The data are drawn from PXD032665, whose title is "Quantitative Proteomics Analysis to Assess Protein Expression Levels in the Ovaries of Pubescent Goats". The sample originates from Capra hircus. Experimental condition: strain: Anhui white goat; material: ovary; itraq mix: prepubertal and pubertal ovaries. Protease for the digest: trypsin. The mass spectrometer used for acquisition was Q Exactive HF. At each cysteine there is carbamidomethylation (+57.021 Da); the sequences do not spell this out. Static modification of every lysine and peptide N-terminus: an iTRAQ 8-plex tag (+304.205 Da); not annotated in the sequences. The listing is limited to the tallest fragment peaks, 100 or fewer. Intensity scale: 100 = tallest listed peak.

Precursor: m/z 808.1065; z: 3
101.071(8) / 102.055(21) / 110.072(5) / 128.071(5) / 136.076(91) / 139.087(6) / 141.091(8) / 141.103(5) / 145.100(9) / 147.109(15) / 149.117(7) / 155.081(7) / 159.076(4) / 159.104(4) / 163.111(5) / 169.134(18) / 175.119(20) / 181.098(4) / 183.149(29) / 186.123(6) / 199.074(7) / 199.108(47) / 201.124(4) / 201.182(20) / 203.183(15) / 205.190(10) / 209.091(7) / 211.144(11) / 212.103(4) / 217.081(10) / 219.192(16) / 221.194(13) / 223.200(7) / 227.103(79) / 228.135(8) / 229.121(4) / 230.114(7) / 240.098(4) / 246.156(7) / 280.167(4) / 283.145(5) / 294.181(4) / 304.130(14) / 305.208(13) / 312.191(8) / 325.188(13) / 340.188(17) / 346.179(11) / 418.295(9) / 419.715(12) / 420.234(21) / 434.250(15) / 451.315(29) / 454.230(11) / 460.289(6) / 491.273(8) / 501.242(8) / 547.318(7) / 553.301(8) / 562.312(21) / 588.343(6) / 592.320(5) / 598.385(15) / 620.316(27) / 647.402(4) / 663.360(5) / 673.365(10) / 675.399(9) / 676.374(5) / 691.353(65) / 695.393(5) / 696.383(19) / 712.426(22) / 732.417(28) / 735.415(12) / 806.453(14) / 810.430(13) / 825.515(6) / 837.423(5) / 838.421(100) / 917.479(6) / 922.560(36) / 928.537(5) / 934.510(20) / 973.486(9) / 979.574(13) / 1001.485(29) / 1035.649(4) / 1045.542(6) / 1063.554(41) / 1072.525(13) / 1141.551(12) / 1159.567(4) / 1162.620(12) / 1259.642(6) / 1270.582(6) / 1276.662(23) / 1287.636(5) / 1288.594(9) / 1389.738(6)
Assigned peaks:
| m/z | ion |
|---|---|
| 451.315 | y1 |
| 598.385 | y2 |
| 712.426 | y3 |
| 825.515 | y4 |
| 922.560 | y5 |
| 1035.649 | y6 |
| 420.234 | b1 |
| 491.273 | b2 |
| 620.316 | b3 |
| 691.353 | b4 |
| 838.421 | b5 |
| 1001.485 | b6 |
| 1072.525 | b7 |
| 1159.567 | b8 |
| 1288.594 | b9 |
| 695.393 | y3-NH3 |
| 1141.551 | b8-H2O |
| 1270.582 | b9-H2O |
| 592.320 | a3 |
| 663.360 | a4 |
| 810.430 | a5 |
| 973.486 | a6 |
| 325.188 | int. PIN |
| 102.055 | Imm-E |
| 136.076 | Imm-Y |
Matches:
* DAEAFYASEVLPINFK, confident, 99%
PTMs: only the fixed ones; Error: -2.7 ppm; Cleavages seen: 15 of 15; Measured neutral mass: 2421.298 Da; Residues the ladder does not order: none